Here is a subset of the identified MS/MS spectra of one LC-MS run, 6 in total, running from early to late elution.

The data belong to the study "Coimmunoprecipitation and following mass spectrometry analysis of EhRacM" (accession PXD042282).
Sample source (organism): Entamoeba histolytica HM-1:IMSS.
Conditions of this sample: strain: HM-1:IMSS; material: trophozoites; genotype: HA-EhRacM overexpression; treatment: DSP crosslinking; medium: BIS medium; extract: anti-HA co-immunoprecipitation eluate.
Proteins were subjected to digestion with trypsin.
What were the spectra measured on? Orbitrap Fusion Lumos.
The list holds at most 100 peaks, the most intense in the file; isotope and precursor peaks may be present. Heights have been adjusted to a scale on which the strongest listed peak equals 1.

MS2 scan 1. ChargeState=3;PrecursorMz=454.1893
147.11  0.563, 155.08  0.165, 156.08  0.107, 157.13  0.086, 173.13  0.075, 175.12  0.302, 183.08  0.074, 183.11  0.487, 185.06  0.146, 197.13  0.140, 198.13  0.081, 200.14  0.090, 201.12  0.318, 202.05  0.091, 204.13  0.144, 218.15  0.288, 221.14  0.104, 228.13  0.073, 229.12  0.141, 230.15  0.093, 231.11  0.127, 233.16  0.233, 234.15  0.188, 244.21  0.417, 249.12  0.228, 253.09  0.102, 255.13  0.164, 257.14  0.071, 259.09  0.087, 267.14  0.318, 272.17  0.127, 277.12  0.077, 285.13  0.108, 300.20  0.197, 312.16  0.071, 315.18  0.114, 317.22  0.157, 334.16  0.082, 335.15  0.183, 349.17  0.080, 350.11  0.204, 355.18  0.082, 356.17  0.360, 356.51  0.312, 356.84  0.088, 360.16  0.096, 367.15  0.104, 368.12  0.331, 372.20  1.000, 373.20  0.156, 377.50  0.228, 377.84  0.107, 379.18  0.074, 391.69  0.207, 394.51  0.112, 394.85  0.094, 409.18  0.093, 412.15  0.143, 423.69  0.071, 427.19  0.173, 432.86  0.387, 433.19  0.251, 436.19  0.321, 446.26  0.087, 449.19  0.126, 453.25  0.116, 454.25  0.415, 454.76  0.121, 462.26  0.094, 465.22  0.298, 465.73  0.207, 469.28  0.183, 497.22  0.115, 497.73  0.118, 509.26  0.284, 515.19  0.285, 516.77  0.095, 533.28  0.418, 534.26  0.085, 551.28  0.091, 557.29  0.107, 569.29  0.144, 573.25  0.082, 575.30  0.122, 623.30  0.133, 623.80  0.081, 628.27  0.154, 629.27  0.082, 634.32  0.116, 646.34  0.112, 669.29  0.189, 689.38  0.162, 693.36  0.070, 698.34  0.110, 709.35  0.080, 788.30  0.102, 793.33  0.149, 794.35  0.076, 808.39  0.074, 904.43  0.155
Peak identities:
175.12,y(1)
379.18,y(3)
436.19,y(4)
573.25,y(5)
367.15,y(6)++
423.69,y(7)++
497.22,y(8)++
377.50,y(9)+++
368.12,b(3)
515.19,b(4)
628.27,b(5)
788.30,b(6)
315.18,y(3)-CH4SO
372.20,y(4)-CH4SO
509.26,y(5)-CH4SO
669.29,y(6)-CH4SO
335.15,y(6)-CH4SO++
391.69,y(7)-CH4SO++
465.22,y(8)-CH4SO++
350.11,b(3)-H2O
432.86,parent-CH4SO+++
373.20,y(4)-CH4SO iso1
377.84,y(9)+++ iso1
433.19,parent-CH4SO+++ iso1
465.73,y(8)-CH4SO++ iso1
497.73,y(8)++ iso1
Top candidate: DDHFLC(cam)HGGM(ox)R (strong, 90%)
Formula: C55H81N19O18S2
Error: +0.9 ppm
Share of listed intensity explained: 34%

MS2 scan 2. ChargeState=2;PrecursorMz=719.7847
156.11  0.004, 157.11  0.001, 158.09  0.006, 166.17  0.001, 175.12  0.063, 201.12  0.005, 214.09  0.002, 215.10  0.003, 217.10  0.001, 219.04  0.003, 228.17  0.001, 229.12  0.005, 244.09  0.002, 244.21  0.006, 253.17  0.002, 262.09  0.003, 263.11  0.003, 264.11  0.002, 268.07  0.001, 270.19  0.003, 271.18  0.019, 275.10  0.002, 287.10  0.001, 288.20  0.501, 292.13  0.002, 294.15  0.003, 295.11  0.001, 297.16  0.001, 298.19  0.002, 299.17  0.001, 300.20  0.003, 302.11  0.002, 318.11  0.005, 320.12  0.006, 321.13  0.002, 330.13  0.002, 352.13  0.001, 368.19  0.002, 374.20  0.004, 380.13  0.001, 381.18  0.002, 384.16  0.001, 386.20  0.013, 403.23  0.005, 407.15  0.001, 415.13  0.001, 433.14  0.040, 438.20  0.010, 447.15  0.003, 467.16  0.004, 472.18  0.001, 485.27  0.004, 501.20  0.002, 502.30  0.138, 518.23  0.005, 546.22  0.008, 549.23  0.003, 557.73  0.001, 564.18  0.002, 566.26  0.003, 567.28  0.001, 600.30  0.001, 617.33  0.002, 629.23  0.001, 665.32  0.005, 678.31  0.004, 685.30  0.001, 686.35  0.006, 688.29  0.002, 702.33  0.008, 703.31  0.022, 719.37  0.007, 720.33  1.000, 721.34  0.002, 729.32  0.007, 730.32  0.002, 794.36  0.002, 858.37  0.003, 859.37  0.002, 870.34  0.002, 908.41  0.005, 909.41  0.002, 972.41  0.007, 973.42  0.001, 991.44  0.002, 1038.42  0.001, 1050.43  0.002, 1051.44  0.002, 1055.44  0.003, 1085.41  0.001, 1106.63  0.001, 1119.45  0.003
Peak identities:
294.15,y(2)
381.18,y(3)
438.20,y(4)
566.26,y(5)
729.32,y(6)
858.37,y(7)
972.41,y(8)
1119.45,y(9)
320.12,b(3)
467.16,b(4)
374.20,y(4)-CH4SO
549.23,y(5)-NH3
665.32,y(6)-CH4SO
794.36,y(7)-CH4SO
908.41,y(8)-CH4SO
1055.44,y(9)-CH4SO
302.11,b(3)-H2O
564.18,b(5)-NH3
292.13,a(3)
321.13,b(3) iso1
730.32,y(6) iso1
859.37,y(7) iso1
909.41,y(8)-CH4SO iso1
973.42,y(8) iso1
Top candidate: DGFM(ox)NEYQGSM(ox)K (strong, 90%)
Formula: C59H87N15O23S2
Error: +0.5 ppm
Share of listed intensity explained: 4%

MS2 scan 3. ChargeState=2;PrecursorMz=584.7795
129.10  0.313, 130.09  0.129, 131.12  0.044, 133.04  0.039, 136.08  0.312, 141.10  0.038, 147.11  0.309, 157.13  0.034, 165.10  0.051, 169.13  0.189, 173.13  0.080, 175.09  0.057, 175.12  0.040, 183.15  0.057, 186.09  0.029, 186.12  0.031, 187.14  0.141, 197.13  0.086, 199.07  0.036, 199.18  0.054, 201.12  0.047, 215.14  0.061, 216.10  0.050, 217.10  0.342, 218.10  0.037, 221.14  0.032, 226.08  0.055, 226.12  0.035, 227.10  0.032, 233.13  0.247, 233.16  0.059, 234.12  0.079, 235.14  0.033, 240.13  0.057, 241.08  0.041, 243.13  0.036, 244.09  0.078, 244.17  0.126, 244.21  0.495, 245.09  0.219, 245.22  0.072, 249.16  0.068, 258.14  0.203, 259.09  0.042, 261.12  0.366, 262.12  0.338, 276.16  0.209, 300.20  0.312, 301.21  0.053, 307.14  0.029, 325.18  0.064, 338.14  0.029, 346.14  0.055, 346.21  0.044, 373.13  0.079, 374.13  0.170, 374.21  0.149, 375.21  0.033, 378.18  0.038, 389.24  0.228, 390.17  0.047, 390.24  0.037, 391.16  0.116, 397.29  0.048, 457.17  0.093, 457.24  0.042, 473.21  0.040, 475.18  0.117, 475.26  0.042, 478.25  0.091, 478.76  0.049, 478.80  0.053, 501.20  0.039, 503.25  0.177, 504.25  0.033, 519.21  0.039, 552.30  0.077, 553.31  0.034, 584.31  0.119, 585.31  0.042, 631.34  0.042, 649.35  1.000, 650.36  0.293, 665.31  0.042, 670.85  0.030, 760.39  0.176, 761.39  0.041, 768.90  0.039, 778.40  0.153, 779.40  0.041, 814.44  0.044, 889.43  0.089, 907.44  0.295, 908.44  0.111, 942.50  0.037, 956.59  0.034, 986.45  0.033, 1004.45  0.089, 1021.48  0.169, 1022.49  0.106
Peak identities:
147.11,y(1)
276.16,y(2)
389.24,y(3)
552.30,y(4)
649.35,y(5)
325.18,y(5)++
778.40,y(6)
907.44,y(7)
1021.48,y(8)
262.12,b(2)
391.16,b(3)
129.10,y(1)-H2O
130.09,y(1)-NH3
258.14,y(2)-H2O
631.34,y(5)-H2O
760.39,y(6)-H2O
889.43,y(7)-H2O
245.09,b(2)-NH3
374.13,b(3)-NH3
234.12,a(2)
215.14,int(IE-CO)
216.10,int(NE-CO)
226.08,int(NE-H2O)
227.10,int(EP)
233.13,int(PY-CO)
241.08,int(EE-H2O)
243.13,int(IE)
244.09,int(NE)
259.09,int(EE)
261.12,int(PY)
373.13,int(NEE)
374.21,int(PYI)
503.25,int(EPYI)
519.21,int(EEPY)
136.08,imm(Y)
375.21,int(PYI) iso1
390.24,y(3) iso1
504.25,int(EPYI) iso1
553.31,y(4) iso1
650.36,y(5) iso1
761.39,y(6)-H2O iso1
779.40,y(6) iso1
908.44,y(7) iso1
1022.49,y(8) iso1
Top candidate: FNEEPYIEK (very strong, 99%)
Formula: C54H77N11O18
Error: -0.3 ppm
Share of listed intensity explained: 62%

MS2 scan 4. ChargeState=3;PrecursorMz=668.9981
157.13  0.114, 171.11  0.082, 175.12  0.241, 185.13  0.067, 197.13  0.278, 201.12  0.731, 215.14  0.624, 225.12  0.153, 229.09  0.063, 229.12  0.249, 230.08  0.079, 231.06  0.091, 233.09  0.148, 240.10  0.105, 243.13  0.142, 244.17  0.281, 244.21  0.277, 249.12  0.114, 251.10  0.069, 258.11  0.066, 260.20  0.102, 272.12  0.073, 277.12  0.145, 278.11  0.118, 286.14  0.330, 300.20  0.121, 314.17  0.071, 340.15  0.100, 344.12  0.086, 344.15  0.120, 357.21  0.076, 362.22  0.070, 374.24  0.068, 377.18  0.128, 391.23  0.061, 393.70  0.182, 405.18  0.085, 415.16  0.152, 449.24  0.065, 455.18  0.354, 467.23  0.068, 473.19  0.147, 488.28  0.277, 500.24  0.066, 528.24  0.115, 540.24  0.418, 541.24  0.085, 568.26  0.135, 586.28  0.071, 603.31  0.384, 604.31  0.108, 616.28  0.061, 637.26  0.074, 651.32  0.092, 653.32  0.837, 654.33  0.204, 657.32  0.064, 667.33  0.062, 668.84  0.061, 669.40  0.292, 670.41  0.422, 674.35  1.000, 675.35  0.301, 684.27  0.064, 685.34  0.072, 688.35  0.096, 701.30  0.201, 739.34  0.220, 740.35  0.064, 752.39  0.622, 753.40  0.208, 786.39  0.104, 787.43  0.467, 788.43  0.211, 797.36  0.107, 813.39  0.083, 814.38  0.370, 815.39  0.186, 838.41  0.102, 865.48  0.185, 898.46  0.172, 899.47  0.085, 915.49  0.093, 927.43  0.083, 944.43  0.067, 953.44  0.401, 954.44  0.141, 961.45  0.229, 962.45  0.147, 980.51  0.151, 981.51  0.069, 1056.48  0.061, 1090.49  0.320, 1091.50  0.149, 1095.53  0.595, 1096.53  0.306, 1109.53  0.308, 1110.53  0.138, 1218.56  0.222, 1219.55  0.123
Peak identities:
260.20,y(2)
374.24,y(3)
488.28,y(4)
603.31,y(5)
674.35,y(6)
787.43,y(7)
915.49,y(8)
278.11,b(2)
701.30,b(6)
814.38,b(7)
961.45,b(8)
1090.49,b(9)
1218.56,b(10)
357.21,y(3)-NH3
586.28,y(5)-NH3
657.32,y(6)-NH3
898.46,y(8)-NH3
449.24,y(8)-H2O++
684.27,b(6)-NH3
797.36,b(7)-NH3
944.43,b(8)-NH3
786.39,a(7)
344.12,int(DNN)
405.18,int(FEQ)
415.16,int(ADNN)
604.31,y(5) iso1
675.35,y(6) iso1
788.43,y(7) iso1
815.39,b(7) iso1
899.47,y(8)-NH3 iso1
962.45,b(8) iso1
1091.50,b(9) iso1
1219.55,b(10) iso1
Top candidate: YNQTHGIFEQLADNNIK (very strong, 99%)
Formula: C88H133N25O29
Error: +1.2 ppm
Share of listed intensity explained: 33%
Another precursor seems to contribute: DIGVDVSTC(cam)FPK/2 at m/z 669.33, with b(2) 229.12, y(2) 244.17, b(3) 286.14, y(3) 391.23, y(6) 739.34, y(7) 838.41, y(8) 953.44, y(10) 1109.53

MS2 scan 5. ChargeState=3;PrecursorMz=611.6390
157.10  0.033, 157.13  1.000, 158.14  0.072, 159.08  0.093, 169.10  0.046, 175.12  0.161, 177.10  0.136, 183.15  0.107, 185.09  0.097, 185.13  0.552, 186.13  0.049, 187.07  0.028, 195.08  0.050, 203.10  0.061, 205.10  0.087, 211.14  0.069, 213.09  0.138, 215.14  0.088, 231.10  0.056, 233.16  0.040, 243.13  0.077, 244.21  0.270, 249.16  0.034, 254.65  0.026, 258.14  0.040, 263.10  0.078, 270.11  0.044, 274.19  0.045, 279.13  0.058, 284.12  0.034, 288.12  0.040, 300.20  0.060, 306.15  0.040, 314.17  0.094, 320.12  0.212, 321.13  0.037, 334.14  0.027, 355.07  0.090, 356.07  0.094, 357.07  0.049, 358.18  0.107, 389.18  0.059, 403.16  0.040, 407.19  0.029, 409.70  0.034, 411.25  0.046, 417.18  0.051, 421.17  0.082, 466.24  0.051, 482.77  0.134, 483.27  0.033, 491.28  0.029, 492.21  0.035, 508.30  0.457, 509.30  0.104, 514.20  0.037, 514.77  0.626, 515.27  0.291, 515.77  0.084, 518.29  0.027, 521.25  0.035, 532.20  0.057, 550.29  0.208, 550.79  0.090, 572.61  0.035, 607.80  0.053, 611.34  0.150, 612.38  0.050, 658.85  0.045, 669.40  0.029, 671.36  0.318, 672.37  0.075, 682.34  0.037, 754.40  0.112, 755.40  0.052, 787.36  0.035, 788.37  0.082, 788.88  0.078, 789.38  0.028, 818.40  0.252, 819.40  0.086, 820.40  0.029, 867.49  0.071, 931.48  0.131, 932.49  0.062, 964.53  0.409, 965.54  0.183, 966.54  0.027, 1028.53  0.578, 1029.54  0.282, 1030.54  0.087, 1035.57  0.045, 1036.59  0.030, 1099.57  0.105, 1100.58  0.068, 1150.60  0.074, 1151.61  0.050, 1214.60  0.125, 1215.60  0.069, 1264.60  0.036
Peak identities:
175.12,y(1)
274.19,y(2)
411.25,y(3)
508.30,y(4)
254.65,y(4)++
671.36,y(5)
818.40,y(6)
409.70,y(6)++
931.48,y(7)
466.24,y(7)++
1028.53,y(8)
514.77,y(8)++
1099.57,y(9)
550.29,y(9)++
1214.60,y(10)
607.80,y(10)++
185.13,b(2)
314.17,b(3)
491.28,y(4)-NH3
754.40,y(6)-CH4SO
867.49,y(7)-CH4SO
964.53,y(8)-CH4SO
482.77,y(8)-CH4SO++
1035.57,y(9)-CH4SO
518.29,y(9)-CH4SO++
1150.60,y(10)-CH4SO
787.36,b(8)-H2O
157.13,a(2)
159.08,int(TG)
169.10,int(AP)
177.10,int(GF-CO)
183.15,int(PL-CO)
187.07,int(DA)
203.10,int(ET-CO)
205.10,int(GF)
211.14,int(PL)
213.09,int(ET-H2O)
215.14,int(LE-CO)
231.10,int(ET)
243.13,int(LE)
263.10,int(FD)
270.11,int(ETG-H2O)
284.12,int(DAP)
288.12,int(ETG)
306.15,int(TGF)
320.12,int(GFD)
334.14,int(FDA)
358.18,int(PLM(ox))
421.17,int(TGFD)
521.25,int(PLM(ox)Y)
158.14,a(2) iso1
186.13,b(2) iso1
321.13,int(GFD) iso1
483.27,y(8)-CH4SO++ iso1
509.30,y(4) iso1
515.27,y(8)++ iso1
515.77,y(8)++ iso2
550.79,y(9)++ iso1
672.37,y(5) iso1
755.40,y(6)-CH4SO iso1
819.40,y(6) iso1
820.40,y(6) iso2
932.49,y(7) iso1
965.54,y(8)-CH4SO iso1
966.54,y(8)-CH4SO iso2
1029.54,y(8) iso1
1030.54,y(8) iso2
1100.58,y(9) iso1
1151.61,y(10)-CH4SO iso1
1215.60,y(10) iso1
Top candidate: ALETGFDAPLM(ox)YPHVR (very strong, 99%)
Formula: C83H125N21O24S
Error: +1.3 ppm
Share of listed intensity explained: 84%

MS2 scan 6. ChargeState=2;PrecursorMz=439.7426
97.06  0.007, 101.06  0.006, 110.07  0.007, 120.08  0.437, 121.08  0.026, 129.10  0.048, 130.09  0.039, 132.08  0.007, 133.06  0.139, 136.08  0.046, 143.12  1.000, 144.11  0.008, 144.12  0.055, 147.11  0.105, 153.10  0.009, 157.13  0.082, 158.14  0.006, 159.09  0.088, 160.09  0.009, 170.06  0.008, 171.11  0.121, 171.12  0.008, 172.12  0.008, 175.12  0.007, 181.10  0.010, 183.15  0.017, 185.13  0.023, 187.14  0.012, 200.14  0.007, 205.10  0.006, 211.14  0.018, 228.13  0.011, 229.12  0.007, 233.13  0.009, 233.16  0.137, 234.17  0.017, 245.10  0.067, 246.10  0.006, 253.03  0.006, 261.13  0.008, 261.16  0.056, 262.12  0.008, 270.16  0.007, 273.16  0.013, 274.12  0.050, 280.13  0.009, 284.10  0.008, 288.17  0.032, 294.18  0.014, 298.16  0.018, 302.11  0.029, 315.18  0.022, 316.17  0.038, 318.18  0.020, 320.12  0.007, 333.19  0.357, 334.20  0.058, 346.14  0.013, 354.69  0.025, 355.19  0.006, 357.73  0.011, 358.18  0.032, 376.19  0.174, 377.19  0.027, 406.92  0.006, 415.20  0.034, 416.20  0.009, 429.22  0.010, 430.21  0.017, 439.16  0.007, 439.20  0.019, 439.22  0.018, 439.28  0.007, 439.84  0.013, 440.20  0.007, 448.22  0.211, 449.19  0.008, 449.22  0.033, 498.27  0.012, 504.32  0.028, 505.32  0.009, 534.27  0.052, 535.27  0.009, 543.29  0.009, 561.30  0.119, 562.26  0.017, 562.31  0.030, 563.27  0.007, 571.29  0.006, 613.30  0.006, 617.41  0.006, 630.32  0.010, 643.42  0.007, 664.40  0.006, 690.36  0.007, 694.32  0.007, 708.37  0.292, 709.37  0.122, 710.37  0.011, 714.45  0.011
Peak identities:
147.11,y(1)
333.19,y(2)
448.22,y(3)
561.30,y(4)
708.37,y(5)
354.69,y(5)++
171.11,b(2)
318.18,b(3)
129.10,y(1)-H2O
130.09,y(1)-NH3
315.18,y(2)-H2O
316.17,y(2)-NH3
430.21,y(3)-H2O
543.29,y(4)-H2O
690.36,y(5)-H2O
153.10,b(2)-H2O
143.12,a(2)
229.12,int(ID)
233.16,int(IF-CO)
261.16,int(IF)
274.12,int(DW-CO)
302.11,int(DW)
376.19,int(FID)
415.20,int(IDW)
562.26,int(FIDW)
120.08,imm(F)
159.09,imm(W)
121.08,imm(F) iso1
144.12,a(2) iso1
160.09,imm(W) iso1
172.12,b(2) iso1
234.17,int(IF-CO) iso1
334.20,y(2) iso1
355.19,y(5)++ iso1
377.19,int(FID) iso1
416.20,int(IDW) iso1
449.22,y(3) iso1
563.27,int(FIDW) iso1
709.37,y(5) iso1
710.37,y(5) iso2
Top candidate: GIFIDWK (very strong, 99%)
Formula: C44H63N9O10
Error: +1.0 ppm
Share of listed intensity explained: 80%